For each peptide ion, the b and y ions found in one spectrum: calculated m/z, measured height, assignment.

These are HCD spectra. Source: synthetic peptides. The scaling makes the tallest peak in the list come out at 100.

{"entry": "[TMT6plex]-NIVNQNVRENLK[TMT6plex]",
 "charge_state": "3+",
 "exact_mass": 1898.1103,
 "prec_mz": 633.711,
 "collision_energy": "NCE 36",
 "peak_list": [[344.213, 100, "b1"], [376.276, 81, "y1"], [444.777, 8, "y5 2+"], [457.297, 96, "b2"], [489.360, 35, "y2"], [494.311, 15, "y6 2+"], [551.333, 8, "y7 2+"], [556.366, 88, "b3"], [584.343, 19, "b8 2+"], [603.403, 50, "y3"], [615.362, 15, "y8 2+"], [648.865, 12, "b9 2+"], [670.409, 54, "b4"], [672.383, 27, "y9 2+"], [705.886, 19, "b10 2+"], [721.917, 50, "y10 2+"], [732.445, 58, "y4"], [762.428, 12, "b11 2+"], [778.460, 38, "y11 2+"], [798.467, 31, "b5"], [888.546, 4, "y5"], [912.510, 35, "b6"], [1011.578, 15, "b7"], [1343.759, 8, "y9"], [1442.828, 4, "y10"]]}

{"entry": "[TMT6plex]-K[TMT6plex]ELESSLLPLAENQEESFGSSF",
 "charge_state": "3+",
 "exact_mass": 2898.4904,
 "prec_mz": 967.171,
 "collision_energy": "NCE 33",
 "peak_list": [[166.086, 4, "y1"], [253.118, 7, "y2"], [397.172, 1, "y4"], [415.281, 1, "b3 2+"], [479.802, 2, "b4 2+"], [523.318, 4, "b5 2+"], [544.240, 3, "y5"], [566.834, 25, "b6 2+"], [587.428, 1, "b1"], [623.376, 54, "b7 2+"], [631.272, 2, "y6"], [679.918, 100, "b8 2+"], [728.445, 9, "b9 2+"], [784.987, 22, "b10 2+"], [820.505, 13, "b11 2+"], [885.027, 15, "b12 2+"], [942.048, 7, "b13 2+"], [958.597, 2, "b4"], [1006.077, 3, "b14 2+"], [1070.599, 2, "b15 2+"], [1132.661, 3, "b6"], [1135.120, 2, "b16 2+"], [1178.636, 1, "b17 2+"], [1245.745, 8, "b7"], [1358.830, 18, "b8"]]}

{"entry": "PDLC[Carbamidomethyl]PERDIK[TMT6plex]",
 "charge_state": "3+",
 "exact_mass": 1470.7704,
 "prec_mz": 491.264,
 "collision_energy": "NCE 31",
 "peak_list": [[213.087, 29, "b2"], [326.171, 7, "b3"], [376.276, 7, "y1"], [380.748, 5, "y4 2+"], [445.269, 1, "y5 2+"], [486.202, 3, "b4"], [489.360, 5, "y2"], [493.795, 50, "y6 2+"], [573.811, 39, "y7 2+"], [604.387, 3, "y3"], [630.353, 70, "y8 2+"], [687.866, 100, "y9 2+"]]}

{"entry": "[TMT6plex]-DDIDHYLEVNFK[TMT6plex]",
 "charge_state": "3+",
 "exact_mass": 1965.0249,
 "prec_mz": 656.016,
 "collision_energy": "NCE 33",
 "peak_list": [[345.197, 2, "b1"], [376.276, 31, "y1"], [413.201, 100, "b5 2+"], [460.224, 8, "b2"], [494.732, 59, "b6 2+"], [523.344, 20, "y2"], [551.274, 26, "b7 2+"], [573.308, 3, "b3"], [615.796, 53, "b8 2+"], [637.387, 44, "y3"], [639.856, 2, "y8 2+"], [665.330, 7, "b9 2+"], [688.335, 49, "b4"], [722.351, 5, "b10 2+"], [736.456, 29, "y4"], [825.394, 24, "b5"], [865.498, 28, "y5"], [978.582, 19, "y6"], [988.457, 2, "b6"], [1101.541, 1, "b7"], [1141.646, 5, "y7"]]}

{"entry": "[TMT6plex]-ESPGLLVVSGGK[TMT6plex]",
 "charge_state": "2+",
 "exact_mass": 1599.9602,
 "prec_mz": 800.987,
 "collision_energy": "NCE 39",
 "peak_list": [[359.213, 100, "b1"], [376.276, 22, "y1"], [433.297, 18, "y2"], [446.245, 83, "b2"], [490.319, 40, "y3"], [543.298, 2, "b3"], [577.351, 73, "y4"], [578.369, 11, "y10 2+"], [600.319, 26, "b4"], [676.419, 57, "y5"], [713.403, 42, "b5"], [775.488, 33, "y6"], [826.487, 41, "b6"], [888.572, 18, "y7"], [925.556, 27, "b7"], [1001.656, 5, "y8"], [1024.624, 13, "b8"], [1058.677, 5, "y9"], [1111.656, 4, "b9"], [1155.730, 20, "y10"], [1168.677, 1, "b10"], [1225.699, 2, "b11"], [1242.762, 9, "y11"]]}

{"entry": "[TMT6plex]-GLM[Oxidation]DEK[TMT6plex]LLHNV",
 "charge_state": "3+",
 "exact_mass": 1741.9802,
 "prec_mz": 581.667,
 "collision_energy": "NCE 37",
 "peak_list": [[118.086, 1, "y1"], [232.129, 18, "y2"], [287.192, 3, "b1"], [369.188, 46, "y3"], [400.276, 12, "b2"], [482.272, 4, "y4"], [541.332, 3, "y7 2+"], [547.311, 6, "b3"], [574.823, 87, "b6 2+"], [631.365, 97, "b7 2+"], [662.338, 12, "b4"], [687.907, 100, "b8 2+"], [756.436, 6, "b9 2+"], [791.381, 3, "b5"]]}

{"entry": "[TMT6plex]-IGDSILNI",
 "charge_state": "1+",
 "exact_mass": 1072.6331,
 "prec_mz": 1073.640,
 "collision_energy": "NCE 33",
 "peak_list": [[246.145, 2, "y2"], [343.254, 30, "b1"], [359.229, 2, "y3"], [400.276, 9, "b2"], [515.303, 100, "b3"], [602.335, 63, "b4"], [715.419, 66, "b5"], [828.503, 47, "b6"], [942.546, 30, "b7"]]}

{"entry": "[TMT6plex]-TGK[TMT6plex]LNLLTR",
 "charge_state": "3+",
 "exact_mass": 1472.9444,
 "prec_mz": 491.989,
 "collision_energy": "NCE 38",
 "peak_list": [[175.119, 60, "y1"], [331.218, 7, "b1"], [373.252, 13, "b3 2+"], [429.794, 20, "b4 2+"], [486.816, 100, "b5 2+"], [543.358, 73, "b6 2+"], [543.863, 40, "y7 2+"], [572.374, 13, "y8 2+"], [599.900, 40, "b7 2+"], [650.424, 27, "b8 2+"]]}